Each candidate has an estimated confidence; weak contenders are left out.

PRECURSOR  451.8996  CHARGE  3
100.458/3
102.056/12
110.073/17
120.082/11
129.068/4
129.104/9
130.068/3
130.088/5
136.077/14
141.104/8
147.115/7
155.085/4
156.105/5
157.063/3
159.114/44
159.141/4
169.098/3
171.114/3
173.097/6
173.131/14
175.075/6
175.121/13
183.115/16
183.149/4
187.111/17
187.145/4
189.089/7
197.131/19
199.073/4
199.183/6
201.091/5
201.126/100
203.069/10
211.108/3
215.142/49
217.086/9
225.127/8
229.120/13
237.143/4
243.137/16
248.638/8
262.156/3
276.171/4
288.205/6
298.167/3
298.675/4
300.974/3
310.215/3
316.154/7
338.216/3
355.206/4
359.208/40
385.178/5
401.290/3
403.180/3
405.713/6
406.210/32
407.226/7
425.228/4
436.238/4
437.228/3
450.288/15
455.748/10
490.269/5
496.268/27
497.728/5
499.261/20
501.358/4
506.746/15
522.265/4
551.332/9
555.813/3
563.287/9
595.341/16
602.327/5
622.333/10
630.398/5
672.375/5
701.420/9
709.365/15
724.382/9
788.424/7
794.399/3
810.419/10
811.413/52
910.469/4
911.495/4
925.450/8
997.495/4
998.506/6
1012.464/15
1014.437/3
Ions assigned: 147.12 (y1) | 450.29 (y3) | 622.33 (y5) | 709.37 (y6) | 810.42 (y7) | 405.71 (y7(2+)) | 925.45 (y8) | 1012.46 (y9) | 506.75 (y9(2+)) | 563.29 (y10(2+)) | 229.12 (b2) | 129.10 (y1-H2O) | 130.09 (y1-NH3) | 211.11 (b2-H2O) | 201.13 (a2) | 316.15 (int. ISD) | 120.08 (Imm-F)
Sequences that fit: {"DIISDTSGDFRK": "99%"}
PTMs: none
Elemental formula: C57H92N16O22
Precursor error: +14.6 ppm
Share of listed intensity explained: 27%
Backbone bonds with an ion: 8 of 11
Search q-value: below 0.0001
Order not fixed by the main ion series: D1-I2, G8-D9, F10-R11

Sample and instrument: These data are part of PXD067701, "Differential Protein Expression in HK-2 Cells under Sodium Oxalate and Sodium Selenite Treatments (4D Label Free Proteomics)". The sample was obtained from Homo sapiens. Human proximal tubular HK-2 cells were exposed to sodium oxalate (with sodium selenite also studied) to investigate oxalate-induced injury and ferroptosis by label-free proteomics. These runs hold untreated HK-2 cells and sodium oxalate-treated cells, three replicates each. Conditions of this sample: strain: HK-2; material: cells. Protein digestion was performed with trypsin. MS instrument: Q Exactive | fragmentation: HCD.